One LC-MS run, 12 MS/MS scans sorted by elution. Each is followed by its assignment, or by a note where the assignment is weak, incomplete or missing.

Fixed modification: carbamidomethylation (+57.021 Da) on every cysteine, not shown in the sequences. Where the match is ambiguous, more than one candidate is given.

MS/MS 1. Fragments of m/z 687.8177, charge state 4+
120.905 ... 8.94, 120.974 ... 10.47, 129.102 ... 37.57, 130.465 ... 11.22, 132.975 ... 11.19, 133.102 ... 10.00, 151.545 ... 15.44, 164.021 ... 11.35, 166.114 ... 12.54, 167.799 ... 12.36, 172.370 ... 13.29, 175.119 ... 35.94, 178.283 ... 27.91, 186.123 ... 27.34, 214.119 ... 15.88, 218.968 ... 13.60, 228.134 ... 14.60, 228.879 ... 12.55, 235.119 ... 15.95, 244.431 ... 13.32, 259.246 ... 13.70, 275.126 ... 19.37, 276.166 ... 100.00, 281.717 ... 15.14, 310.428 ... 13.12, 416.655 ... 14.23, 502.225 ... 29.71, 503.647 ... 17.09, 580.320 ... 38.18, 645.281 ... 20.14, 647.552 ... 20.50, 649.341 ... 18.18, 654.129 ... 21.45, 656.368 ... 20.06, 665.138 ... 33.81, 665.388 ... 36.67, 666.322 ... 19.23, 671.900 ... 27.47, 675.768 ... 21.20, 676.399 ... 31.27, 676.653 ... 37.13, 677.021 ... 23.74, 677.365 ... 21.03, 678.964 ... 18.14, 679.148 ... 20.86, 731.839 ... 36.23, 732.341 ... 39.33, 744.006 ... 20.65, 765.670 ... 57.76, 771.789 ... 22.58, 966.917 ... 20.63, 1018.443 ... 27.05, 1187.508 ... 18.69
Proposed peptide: AGLNVLM(ox)TDAHM(ox)PPHQHGSHHGDTR
Chance of being right: 0.60
Assignments: 175.119: y1, 276.166: y2, 502.225: y9++, 731.839: y13++, 732.341: b14-NH3++, 966.917: y17++

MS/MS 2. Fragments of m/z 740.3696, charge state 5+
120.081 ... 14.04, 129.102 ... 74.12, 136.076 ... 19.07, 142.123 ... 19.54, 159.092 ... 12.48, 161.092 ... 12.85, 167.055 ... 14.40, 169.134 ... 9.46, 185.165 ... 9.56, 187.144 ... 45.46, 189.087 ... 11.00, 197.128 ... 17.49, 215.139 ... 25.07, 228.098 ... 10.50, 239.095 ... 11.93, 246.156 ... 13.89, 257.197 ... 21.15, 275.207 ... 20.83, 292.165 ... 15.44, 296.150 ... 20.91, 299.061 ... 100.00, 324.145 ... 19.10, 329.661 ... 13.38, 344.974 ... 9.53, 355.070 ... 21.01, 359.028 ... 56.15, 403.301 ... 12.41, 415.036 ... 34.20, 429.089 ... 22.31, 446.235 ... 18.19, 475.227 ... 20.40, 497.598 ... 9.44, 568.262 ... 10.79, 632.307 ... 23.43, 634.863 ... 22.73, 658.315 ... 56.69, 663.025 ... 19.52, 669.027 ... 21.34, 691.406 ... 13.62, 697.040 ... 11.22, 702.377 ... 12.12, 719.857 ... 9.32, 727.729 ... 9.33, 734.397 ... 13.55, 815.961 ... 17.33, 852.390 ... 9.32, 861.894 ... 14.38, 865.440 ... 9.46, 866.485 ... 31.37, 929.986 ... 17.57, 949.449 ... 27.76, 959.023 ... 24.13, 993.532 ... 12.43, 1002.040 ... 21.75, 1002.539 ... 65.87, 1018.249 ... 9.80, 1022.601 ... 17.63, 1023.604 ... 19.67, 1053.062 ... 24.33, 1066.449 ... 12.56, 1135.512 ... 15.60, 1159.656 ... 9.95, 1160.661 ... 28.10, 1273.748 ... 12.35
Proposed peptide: HWAANQGWDLNKDGQIQFVLLKGEPGHPDAEAR
Chance of being right: 0.90
Assignments: 120.081: F immonium, 159.092: W immonium, 189.087: b3-H2O++, 246.156: y2, 296.150: a2, 324.145: b2, 329.661: y6++, 446.235: y4, 475.227: y9++, 568.262: y11++, 632.307: y12++, 658.315: y6, 702.377: y19+++, 852.390: y8, 949.449: y9, 1053.062: y19++, 1066.449: b9, 1135.512: y11

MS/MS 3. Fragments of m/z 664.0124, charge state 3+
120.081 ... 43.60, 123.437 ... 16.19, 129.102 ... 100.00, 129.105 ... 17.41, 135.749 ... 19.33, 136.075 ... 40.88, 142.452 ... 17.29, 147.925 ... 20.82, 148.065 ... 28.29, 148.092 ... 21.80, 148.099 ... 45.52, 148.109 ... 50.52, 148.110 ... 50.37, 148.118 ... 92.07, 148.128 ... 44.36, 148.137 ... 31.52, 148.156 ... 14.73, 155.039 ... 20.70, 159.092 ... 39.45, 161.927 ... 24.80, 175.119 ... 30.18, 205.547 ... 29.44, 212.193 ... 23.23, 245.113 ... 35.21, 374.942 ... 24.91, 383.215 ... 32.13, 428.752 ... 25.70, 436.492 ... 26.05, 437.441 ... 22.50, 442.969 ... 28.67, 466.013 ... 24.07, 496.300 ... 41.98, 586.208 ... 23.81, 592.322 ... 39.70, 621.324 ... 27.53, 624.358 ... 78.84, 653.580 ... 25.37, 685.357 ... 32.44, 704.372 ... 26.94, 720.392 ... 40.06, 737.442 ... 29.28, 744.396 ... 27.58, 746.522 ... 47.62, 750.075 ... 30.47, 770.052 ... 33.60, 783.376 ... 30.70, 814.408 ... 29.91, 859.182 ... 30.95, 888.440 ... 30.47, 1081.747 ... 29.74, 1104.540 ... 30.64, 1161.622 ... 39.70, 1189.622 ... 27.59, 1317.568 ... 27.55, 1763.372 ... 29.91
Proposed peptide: SEKYIVTWDMLQIHAR
Chance of being right: 0.90
Assignments: 136.075: Y immonium, 159.092: W immonium, 175.119: y1, 383.215: y3, 496.300: y4, 621.324: b5, 624.358: y5, 685.357: y11++, 720.392: b6, 737.442: y6, 1104.540: b9-H2O

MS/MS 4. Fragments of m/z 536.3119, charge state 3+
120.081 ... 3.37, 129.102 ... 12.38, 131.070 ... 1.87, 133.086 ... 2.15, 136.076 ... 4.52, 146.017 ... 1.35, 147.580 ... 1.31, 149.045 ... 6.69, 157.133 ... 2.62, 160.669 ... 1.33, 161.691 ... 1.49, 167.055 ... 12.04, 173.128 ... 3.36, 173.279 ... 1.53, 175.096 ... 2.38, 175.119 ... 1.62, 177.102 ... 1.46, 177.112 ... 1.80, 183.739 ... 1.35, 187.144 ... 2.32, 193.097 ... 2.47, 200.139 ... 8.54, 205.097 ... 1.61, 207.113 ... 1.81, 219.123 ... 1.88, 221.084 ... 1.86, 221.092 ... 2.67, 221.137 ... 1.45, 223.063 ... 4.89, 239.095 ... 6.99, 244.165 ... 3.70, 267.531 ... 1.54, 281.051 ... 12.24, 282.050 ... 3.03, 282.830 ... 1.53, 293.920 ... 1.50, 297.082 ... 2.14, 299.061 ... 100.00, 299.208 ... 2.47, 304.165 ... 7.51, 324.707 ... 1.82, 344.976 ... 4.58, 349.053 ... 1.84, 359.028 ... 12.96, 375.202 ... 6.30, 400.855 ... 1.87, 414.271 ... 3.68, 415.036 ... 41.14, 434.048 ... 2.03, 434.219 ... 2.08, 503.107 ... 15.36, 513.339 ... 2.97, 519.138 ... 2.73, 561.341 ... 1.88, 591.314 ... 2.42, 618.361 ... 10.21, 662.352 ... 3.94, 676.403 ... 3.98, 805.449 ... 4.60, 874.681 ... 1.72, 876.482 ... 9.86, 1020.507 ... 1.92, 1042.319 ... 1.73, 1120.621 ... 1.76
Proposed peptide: TLKAVYEAIGFVAKP
Chance of being right: 0.90
Assignments: 120.081: F immonium, 136.076: Y immonium, 187.144: a2, 244.165: y2, 414.271: b4, 513.339: b5, 561.341: y5, 618.361: y6, 676.403: b6, 805.449: b7, 876.482: b8

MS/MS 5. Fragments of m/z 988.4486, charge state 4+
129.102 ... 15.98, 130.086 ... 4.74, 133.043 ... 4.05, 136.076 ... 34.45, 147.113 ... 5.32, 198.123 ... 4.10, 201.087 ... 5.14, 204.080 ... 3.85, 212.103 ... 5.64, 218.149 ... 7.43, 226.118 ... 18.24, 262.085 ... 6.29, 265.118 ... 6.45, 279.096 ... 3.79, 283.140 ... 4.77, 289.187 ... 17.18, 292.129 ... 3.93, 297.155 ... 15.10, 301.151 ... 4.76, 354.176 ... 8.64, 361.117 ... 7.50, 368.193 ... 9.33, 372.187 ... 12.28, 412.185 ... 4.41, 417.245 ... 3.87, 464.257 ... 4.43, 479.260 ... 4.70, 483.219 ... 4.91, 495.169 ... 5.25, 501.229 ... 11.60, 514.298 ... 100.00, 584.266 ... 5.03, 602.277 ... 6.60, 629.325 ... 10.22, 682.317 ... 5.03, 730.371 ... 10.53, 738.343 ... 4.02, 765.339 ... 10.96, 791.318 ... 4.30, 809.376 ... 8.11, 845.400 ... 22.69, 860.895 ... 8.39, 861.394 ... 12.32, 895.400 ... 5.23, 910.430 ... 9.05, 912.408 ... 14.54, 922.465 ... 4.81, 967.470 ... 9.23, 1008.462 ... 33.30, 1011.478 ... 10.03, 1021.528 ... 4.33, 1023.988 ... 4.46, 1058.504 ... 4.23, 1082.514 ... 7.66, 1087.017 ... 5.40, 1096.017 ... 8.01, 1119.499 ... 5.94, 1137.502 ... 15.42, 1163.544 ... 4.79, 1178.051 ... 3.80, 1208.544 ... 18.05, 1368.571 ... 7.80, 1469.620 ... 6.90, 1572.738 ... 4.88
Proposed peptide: DGKAETYFVALDDTGHVINSGYQTCAEYDTDPQAAK
Chance of being right: 0.99
Assignments: 129.102: y1-H2O, 130.086: y1-NH3, 133.043: C(cam) immonium, 136.076: Y immonium, 147.113: y1, 198.123: internal-PQ-CO, 201.087: internal-AE, 218.149: y2, 226.118: internal-PQ, 262.085: internal-TC, 265.118: internal-TY, 279.096: internal-YD, 283.140: b3-H2O, 289.187: y3, 292.129: internal-YQ, 297.155: internal-PQA, 301.151: b3, 354.176: b4-H2O, 361.117: internal-CAE, 368.193: internal-PQAA, 372.187: b4, 412.185: internal-TYF, 417.245: y4, 483.219: b5-H2O, 495.169: internal-YDTD, 501.229: b5, 514.298: y5, 584.266: b6-H2O, 602.277: b6, 629.325: y6, 730.371: y7, 765.339: b7, 845.400: y8, 860.895: b16++, 861.394: b16++ M+1, 910.430: b17++, 912.408: b8, 1008.462: y9, 1011.478: b9, 1023.988: b19++, 1058.504: b20-H2O++, 1082.514: b10, 1087.017: b21-H2O++, 1096.017: b21++, 1119.499: y10-H2O, 1137.502: y10, 1208.544: y11, 1368.571: y12, 1469.620: y13

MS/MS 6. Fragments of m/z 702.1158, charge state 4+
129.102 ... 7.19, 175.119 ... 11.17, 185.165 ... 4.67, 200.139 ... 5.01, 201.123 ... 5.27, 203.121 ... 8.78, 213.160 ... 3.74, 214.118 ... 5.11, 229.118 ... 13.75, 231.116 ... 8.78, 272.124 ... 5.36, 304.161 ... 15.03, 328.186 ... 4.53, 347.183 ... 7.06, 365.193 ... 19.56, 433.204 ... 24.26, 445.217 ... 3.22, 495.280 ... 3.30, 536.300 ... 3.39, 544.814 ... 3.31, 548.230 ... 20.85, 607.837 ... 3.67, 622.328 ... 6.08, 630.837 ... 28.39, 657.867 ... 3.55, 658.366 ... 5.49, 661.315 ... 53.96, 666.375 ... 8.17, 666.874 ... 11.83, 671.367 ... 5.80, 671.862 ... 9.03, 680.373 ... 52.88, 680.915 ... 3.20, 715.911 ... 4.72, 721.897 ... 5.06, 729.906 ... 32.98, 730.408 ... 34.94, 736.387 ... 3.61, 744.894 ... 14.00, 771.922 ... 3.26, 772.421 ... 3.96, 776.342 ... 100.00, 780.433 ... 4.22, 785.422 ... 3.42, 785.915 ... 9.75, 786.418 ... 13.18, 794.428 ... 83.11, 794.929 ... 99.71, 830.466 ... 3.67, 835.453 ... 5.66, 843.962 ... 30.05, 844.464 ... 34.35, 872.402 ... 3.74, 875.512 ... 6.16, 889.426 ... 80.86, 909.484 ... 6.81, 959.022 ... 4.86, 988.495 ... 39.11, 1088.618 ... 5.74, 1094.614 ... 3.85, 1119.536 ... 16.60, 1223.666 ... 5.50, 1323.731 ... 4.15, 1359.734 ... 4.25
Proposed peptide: NIHPSKVVNVGDVVEVMVLDIDEER
Chance of being right: 0.99
Assignments: 175.119: y1, 185.165: internal-VL-CO, 200.139: a2, 201.123: internal-VE-CO, 203.121: internal-VM-CO, 213.160: internal-VL, 214.118: internal-VN, 229.118: internal-VE, 231.116: internal-VM, 272.124: internal-VGD, 304.161: y2, 328.186: internal-VVE, 347.183: b3-H2O, 365.193: b3, 433.204: y3, 445.217: y7++, 495.280: b9++, 536.300: b10-NH3++, 544.814: b10++, 548.230: y4, 622.328: b12-NH3++, 630.837: b12++, 661.315: y5, 671.367: b13-H2O++, 671.862: b13-NH3++, 680.373: b13++, 729.906: b14++, 730.408: b14++ M+1, 776.342: y6, 785.422: b15-H2O++, 785.915: b15-NH3++, 786.418: b15-NH3++ M+1, 794.428: b15++, 794.929: b15++ M+1, 835.453: b16-NH3++, 843.962: b16++, 844.464: b16++ M+1, 872.402: y7-NH3, 875.512: b8, 889.426: y7, 909.484: b17++, 959.022: b18++, 988.495: y8, 1088.618: b10, 1119.536: y9, 1359.734: b13

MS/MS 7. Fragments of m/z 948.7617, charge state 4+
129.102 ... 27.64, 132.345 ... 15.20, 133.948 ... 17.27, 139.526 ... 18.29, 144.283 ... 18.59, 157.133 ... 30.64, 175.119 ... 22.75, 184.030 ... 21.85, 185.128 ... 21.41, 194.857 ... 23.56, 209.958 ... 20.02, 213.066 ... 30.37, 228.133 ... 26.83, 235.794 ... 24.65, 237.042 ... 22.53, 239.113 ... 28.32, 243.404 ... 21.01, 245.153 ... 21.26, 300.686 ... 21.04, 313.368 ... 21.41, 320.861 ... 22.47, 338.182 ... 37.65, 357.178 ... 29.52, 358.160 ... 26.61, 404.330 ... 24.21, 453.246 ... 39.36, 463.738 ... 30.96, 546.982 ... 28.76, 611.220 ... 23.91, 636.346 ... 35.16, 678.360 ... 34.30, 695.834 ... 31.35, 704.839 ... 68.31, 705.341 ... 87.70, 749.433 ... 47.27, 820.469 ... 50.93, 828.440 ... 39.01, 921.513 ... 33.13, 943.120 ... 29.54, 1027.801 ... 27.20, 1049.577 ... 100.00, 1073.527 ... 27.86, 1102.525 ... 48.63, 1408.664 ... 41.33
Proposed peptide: HTITPQLSTEDNALLLIDLGKGNNALGATALAQVYR
Chance of being right: 0.90
Assignments: 157.133: internal-AL-CO, 175.119: y1, 185.128: internal-AL, 228.133: internal-QV, 239.113: b2, 338.182: y2, 453.246: b4, 636.346: y5, 678.360: b6, 695.834: b13-H2O++, 704.839: b13++, 705.341: b13++ M+1, 749.433: y6, 820.469: y7, 921.513: y8, 1049.577: y10, 1408.664: b13

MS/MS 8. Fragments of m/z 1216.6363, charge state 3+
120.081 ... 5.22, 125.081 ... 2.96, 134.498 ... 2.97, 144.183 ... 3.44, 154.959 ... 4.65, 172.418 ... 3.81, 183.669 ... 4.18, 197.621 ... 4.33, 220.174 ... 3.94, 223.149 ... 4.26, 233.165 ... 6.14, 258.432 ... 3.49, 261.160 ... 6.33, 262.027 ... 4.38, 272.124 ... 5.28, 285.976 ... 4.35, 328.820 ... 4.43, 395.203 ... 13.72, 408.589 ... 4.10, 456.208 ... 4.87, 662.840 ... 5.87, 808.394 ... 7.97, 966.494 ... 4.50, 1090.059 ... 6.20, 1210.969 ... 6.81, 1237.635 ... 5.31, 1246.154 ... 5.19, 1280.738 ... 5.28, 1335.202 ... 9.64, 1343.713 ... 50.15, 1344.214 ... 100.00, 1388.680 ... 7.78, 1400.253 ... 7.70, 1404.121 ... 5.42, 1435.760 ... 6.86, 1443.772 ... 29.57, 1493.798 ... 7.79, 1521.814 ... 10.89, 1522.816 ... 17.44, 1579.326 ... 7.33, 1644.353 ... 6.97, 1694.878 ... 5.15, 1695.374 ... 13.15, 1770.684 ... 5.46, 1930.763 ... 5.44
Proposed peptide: IFTEDGVSIPVTVIEVEANRVTQVKDLANDGYR
Chance of being right: 0.90
Assignments: 120.081: F immonium, 233.165: a2, 261.160: b2, 272.124: internal-DGV, 395.203: y3, 808.394: y7, 1210.969: precursor-NH3+++, 1335.202: y24-NH3++, 1343.713: y24++, 1344.214: y24++ M+1, 1400.253: y25++, 1443.772: y26++, 1521.814: y28++, 1579.326: y29++

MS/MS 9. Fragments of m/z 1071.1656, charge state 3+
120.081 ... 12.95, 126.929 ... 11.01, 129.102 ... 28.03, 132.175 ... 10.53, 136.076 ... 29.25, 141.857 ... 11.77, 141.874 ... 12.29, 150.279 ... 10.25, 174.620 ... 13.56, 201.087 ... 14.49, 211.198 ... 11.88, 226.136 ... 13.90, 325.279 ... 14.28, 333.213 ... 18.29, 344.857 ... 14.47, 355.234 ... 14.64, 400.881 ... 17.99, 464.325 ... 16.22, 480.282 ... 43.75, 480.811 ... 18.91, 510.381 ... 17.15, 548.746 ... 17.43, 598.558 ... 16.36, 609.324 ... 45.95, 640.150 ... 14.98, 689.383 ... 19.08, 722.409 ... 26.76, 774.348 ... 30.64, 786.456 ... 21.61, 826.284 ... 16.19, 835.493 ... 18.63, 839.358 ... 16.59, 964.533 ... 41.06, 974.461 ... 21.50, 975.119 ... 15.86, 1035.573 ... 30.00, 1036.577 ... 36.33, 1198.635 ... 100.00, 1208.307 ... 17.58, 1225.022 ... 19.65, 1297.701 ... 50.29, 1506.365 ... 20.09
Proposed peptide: MKDGENVTVSCAEGDTGYVYAELLEFSVK
Chance of being right: 0.90
Assignments: 120.081: F immonium, 129.102: y1-H2O, 136.076: Y immonium, 201.087: internal-AE, 333.213: y3, 480.282: y4, 609.324: y5, 722.409: y6, 774.348: b7, 835.493: y7, 964.533: y8, 974.461: b9, 1035.573: y9, 1036.577: y9 M+1, 1198.635: y10, 1297.701: y11

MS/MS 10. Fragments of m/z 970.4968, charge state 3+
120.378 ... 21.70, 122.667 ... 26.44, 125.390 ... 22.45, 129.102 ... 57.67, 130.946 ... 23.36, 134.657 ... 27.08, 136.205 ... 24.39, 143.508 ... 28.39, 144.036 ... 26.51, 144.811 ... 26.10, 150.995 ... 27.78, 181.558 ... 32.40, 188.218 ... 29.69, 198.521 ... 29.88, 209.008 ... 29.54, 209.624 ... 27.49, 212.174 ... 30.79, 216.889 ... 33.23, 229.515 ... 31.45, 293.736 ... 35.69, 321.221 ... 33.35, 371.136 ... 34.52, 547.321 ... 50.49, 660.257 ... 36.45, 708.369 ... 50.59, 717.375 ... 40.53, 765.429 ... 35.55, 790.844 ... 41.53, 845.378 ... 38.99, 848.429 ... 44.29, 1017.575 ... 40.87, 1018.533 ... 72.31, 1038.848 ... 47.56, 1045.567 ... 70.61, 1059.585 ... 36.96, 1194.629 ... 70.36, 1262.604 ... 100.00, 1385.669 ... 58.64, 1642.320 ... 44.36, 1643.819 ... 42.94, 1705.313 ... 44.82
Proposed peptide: VVREALETFMKETIDEGLWDTLSAR
Chance of being right: 0.90
Assignments: 547.321: y5, 708.369: b12-H2O++, 717.375: b12++, 848.429: y7, 1017.575: a9, 1018.533: y9, 1045.567: b9, 1262.604: y11

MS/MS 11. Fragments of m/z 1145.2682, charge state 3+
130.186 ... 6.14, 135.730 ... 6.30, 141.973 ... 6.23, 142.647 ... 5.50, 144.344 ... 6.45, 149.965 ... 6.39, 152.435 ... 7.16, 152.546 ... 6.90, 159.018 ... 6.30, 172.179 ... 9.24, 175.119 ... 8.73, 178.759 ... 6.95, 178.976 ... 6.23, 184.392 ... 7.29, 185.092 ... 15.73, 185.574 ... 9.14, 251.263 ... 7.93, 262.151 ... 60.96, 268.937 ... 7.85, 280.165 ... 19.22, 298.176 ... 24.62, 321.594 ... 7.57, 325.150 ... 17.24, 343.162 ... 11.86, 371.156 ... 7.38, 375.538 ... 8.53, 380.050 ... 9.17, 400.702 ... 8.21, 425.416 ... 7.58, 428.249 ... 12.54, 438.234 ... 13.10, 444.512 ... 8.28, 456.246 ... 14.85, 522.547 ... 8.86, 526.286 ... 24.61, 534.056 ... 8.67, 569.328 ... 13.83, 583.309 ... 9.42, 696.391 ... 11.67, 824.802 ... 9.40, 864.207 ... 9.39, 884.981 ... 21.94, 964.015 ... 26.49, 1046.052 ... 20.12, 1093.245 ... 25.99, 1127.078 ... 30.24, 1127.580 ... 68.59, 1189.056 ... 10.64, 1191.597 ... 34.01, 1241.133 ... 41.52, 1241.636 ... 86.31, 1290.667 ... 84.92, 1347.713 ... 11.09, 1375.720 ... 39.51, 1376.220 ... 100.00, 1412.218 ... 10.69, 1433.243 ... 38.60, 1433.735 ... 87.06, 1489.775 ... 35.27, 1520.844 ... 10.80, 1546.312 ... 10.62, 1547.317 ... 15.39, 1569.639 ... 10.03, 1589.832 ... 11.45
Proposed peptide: ASPSLLDGIVVEYYGTPTPLRQLASVTVEDSR
Chance of being right: 0.90
Assignments: 175.119: y1, 262.151: y2, 280.165: internal-PSL-H2O, 298.176: internal-PSL, 325.150: b4-H2O, 343.162: b4, 428.249: a5, 438.234: b5-H2O, 456.246: b5, 526.286: internal-PSLLD, 569.328: b6, 583.309: internal-PSLLDG, 884.981: y16++, 964.015: y18++, 1127.078: y20++, 1127.580: y20++ M+1, 1191.597: y21++, 1241.133: y22++, 1241.636: y22++ M+1, 1290.667: y23++, 1375.720: y25++, 1376.220: y25++ M+1, 1433.243: y26++, 1433.735: y26++ M+1, 1489.775: y27++, 1546.312: y28++, 1589.832: y29++

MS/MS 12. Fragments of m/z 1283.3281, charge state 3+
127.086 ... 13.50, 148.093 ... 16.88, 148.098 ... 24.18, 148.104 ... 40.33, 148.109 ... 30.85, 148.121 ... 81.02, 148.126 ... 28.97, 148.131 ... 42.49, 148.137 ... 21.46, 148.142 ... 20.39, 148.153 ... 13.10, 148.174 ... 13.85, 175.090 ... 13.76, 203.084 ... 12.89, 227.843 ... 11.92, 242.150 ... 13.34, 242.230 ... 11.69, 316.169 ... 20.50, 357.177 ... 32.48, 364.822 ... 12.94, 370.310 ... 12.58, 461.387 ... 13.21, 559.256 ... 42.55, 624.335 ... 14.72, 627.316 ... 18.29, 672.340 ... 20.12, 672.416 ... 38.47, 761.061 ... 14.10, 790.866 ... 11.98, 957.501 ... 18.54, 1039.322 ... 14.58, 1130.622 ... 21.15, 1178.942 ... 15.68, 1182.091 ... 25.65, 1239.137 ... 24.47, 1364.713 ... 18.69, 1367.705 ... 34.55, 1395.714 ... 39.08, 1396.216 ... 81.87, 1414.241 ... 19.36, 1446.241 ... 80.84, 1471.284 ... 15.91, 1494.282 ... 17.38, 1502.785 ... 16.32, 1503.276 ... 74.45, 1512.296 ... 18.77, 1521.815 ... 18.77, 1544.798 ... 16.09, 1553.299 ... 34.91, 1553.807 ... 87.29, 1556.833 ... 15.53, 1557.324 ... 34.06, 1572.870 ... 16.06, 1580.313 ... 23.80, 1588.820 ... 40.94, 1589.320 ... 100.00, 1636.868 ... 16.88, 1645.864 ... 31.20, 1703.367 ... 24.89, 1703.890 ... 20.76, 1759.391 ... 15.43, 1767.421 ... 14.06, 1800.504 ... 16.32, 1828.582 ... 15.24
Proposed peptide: AMLQDIATLTGGTVISEEIGM(ox)ELEKATLEDLGQAKR
Chance of being right: 0.90
Assignments: 175.090: a2, 203.084: b2, 316.169: b3, 357.177: internal-LQD, 559.256: b5, 672.340: b6, 672.416: y6, 957.501: b9, 1130.622: y10, 1182.091: y21++, 1395.714: y26++, 1396.216: y26++ M+1, 1414.241: y27-CH4SO++, 1446.241: y27++, 1502.785: y28++, 1544.798: y29-NH3++, 1553.299: y29++, 1553.807: y29++ M+1, 1556.833: y30-CH4SO++, 1557.324: y30-CH4SO++ M+1, 1580.313: y30-NH3++, 1588.820: y30++, 1589.320: y30++ M+1

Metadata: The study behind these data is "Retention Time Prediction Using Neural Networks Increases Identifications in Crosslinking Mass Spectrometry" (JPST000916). Source species: Escherichia coli. The study develops a neural network (xiRT) to predict chromatographic retention times of crosslinked peptides and uses them to rescore crosslink identifications. Data come from a DSS-crosslinked E. coli lysate separated by SEC, SCX, hSAX and reversed-phase chromatography, and from a crosslinked Fanconi anaemia monoubiquitin ligase complex separated by SCX and reversed phase. E. coli K-12 lysate SEC-fractionated, crosslinked with DSS, pooled, reduced/alkylated, LysC/trypsin digested, SCX and hSAX fractionated; nano-RP C18 50 cm LC, Q Exactive HF (or Fusion Lumos), top10 stepped-HCD, precursors z=3-6. The proteins had been digested by trypsin.